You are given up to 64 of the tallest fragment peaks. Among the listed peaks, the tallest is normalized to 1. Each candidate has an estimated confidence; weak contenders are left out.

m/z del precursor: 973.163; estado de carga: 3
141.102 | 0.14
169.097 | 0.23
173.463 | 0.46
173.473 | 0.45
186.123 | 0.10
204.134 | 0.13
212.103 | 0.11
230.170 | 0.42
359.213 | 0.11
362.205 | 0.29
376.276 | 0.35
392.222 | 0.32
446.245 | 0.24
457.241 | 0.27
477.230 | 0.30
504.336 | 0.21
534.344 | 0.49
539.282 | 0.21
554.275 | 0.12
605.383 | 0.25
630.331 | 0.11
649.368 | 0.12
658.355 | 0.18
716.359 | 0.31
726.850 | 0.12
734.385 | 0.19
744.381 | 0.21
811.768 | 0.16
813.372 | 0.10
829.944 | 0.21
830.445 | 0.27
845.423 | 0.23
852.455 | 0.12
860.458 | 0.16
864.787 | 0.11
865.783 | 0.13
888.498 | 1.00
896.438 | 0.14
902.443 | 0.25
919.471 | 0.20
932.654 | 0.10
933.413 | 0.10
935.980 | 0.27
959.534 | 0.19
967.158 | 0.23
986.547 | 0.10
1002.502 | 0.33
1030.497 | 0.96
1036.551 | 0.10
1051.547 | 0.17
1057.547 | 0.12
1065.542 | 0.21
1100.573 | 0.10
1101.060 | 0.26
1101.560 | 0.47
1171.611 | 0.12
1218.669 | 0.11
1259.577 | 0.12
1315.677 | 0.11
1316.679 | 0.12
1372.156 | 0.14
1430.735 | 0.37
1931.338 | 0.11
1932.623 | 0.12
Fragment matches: 986.55 [y(7)] | 1316.68 [y(11)] | 1315.68 [b(9)] | 658.36 [b(9)++] | 1430.74 [b(10) +D] | 744.38 [b(11)++ +G] | 967.16 [prec-NH3+++] | 230.17 [cleaved tag]
Putative IDs:
1) (tmt)-REELSDIGWDGLTDGGN(deam)GNAK(tmt)PR with an M+1 precursor	0.20
2) (tmt)-REELSDIGWDGLTDGGNGN(deam)AK(tmt)PR with an M+1 precursor	0.10
3) (tmt)-RQLEEVWEMISRVQEGVEEGER	0.10
Neutral mass: 2916.467 Da (M+1 peak)

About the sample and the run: This sample is of Thermochaetoides thermophila origin. Experimental condition: strain: CGMCC 3.17990; material: mycelium; medium: CCM medium; time: 3 days growth; temperature: 30, 50 and 55 °C mixed in one TMT set; fraction: 2. Proteolysis: trypsin. Tandem mass spectra were obtained on Q Exactive Plus by means of HCD fragmentation.